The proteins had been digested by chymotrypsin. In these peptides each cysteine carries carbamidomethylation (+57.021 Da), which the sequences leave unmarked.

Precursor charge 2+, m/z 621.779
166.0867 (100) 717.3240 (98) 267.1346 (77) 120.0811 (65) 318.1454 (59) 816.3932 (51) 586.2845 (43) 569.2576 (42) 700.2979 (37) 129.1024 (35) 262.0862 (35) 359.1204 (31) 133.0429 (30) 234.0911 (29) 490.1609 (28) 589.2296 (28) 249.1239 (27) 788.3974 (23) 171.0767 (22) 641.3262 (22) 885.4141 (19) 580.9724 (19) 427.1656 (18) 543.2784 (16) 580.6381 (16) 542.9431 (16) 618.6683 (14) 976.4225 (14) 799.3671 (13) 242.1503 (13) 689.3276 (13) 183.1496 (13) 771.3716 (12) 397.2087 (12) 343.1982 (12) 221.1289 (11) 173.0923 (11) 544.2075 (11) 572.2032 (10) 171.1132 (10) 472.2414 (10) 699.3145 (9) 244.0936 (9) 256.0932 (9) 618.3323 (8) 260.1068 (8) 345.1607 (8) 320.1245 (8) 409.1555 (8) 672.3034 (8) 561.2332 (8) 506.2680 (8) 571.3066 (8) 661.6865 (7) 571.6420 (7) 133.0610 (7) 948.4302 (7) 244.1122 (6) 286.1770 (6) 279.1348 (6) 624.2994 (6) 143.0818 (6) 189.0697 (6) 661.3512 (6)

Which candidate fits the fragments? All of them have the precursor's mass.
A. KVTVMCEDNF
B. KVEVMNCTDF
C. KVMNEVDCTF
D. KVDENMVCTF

D, sequence KVDENMVCTF.

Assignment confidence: secure, 99%
Fragment annotation: y1 = 166.0867 | y2 = 267.1346 | y3 = 427.1656 | b3 = 343.1982 | b4 = 472.2414 | b5 = 586.2845 | b6 = 717.3240 | b7 = 816.3932 | b8 = 976.4225 | y2-H2O = 249.1239 | y3-H2O = 409.1555 | b5-NH3 = 569.2576 | b6-H2O = 699.3145 | b6-NH3 = 700.2979 | b7-NH3 = 799.3671 | a6 = 689.3276 | a7 = 788.3974 | a8 = 948.4302 | int(CT-CO) = 234.0911 | int(EN) = 244.0936 | int(VC) = 260.1068 | int(CT) = 262.0862 | int(NMV) = 345.1607 | int(DEN) = 359.1204 | int(DENM) = 490.1609 | Imm-F = 120.0811 | Imm-C(cam) = 133.0429